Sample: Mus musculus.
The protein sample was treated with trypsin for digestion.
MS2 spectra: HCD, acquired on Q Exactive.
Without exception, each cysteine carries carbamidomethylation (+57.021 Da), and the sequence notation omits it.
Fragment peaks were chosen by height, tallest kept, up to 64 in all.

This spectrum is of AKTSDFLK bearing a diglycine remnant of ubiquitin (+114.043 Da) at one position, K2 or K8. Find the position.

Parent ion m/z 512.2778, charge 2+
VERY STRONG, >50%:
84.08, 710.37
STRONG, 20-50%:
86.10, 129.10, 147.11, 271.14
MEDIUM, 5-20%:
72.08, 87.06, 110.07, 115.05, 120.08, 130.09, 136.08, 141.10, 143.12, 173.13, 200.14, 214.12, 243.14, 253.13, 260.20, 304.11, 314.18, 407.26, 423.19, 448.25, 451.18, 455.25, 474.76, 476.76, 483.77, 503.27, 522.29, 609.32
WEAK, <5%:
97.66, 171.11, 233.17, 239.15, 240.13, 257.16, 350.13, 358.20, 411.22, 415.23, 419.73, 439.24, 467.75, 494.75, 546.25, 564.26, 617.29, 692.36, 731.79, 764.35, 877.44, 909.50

K2 is the site: AK[+114.0429]TSDFLK. With the modification on K2 there is a fit to y1 at 147.11, y5 at 609.32 and y6 at 710.37; with it on K8 there is not.

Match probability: 99%
Fragment assignments:
| m/z | ion |
|---|---|
| 84.08 | imm K-NH3 |
| 710.37 | y6 |
| 129.10 | y1-H2O |
| 147.11 | y1 |
| 86.10 | imm L/I |
| 130.09 | y1-NH3 |
| 609.32 | y5 |
| 314.18 | b2 |
| 476.76 | y7++ |
| 260.20 | y2 |
| 407.26 | y3 |
| 451.18 | int TSDF |
| 304.11 | int TSD |
| 120.08 | imm F |
| 522.29 | y4 |
| 503.27 | precursor-H2O++ |
| 764.35 | b6 |
| 692.36 | y6-H2O |
| 415.23 | b3 |
| 467.75 | y7-H2O++ |
| 546.25 | int K[+114.0429]TSD |
| 617.29 | b5 |
| 350.13 | int SDF |
| 877.44 | b7 |